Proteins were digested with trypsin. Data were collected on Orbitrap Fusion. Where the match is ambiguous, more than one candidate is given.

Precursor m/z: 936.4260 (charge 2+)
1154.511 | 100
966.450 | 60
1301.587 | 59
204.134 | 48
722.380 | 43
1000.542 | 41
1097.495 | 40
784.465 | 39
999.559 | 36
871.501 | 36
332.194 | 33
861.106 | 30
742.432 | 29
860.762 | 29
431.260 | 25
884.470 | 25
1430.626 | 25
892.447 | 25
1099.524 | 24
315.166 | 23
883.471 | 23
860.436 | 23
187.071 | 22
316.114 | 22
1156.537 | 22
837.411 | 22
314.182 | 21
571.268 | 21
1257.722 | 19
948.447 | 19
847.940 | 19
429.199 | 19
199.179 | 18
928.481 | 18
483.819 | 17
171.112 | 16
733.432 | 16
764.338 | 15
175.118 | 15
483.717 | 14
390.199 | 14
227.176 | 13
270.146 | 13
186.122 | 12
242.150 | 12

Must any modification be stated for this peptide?
No, nothing to report.

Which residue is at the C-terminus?
Lysine, written K.

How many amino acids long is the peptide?
Its length is 18 residues.

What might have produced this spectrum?
AALGEEFGMEDGSFVQGK, 99%

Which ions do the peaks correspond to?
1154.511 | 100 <y11>
966.450 | 60 <y9>
1301.587 | 59 <y12>
204.134 | 48 <y2>
722.380 | 43 <y7>
1000.542 | 41 <?>
1097.495 | 40 <y10>
784.465 | 39 <?>
999.559 | 36 <?>
871.501 | 36 <?>
332.194 | 33 <y3>
861.106 | 30 <?>
742.432 | 29 <?>
860.762 | 29 <?>
431.260 | 25 <y4>
884.470 | 25 <?>
1430.626 | 25 <y13>
892.447 | 25 <?>
1099.524 | 24 <?>
315.166 | 23 <y3-NH3>
883.471 | 23 <?>
860.436 | 23 <?>
187.071 | 22 <int(GE)>
316.114 | 22 <int(GEE)>
1156.537 | 22 <?>
837.411 | 22 <y8>
314.182 | 21 <y3-H2O>
571.268 | 21 <b6>
1257.722 | 19 <?>
948.447 | 19 <y9-H2O>
847.940 | 19 <?>
429.199 | 19 <int(LGEE)>
199.179 | 18 <?>
928.481 | 18 <?>
483.819 | 17 <?>
171.112 | 16 <int(LG)>
733.432 | 16 <?>
764.338 | 15 <?>
175.118 | 15 <?>
483.717 | 14 <?>
390.199 | 14 <?>
227.176 | 13 <?>
270.146 | 13 <?>
186.122 | 12 <y2-H2O>
242.150 | 12 <int(ALG)>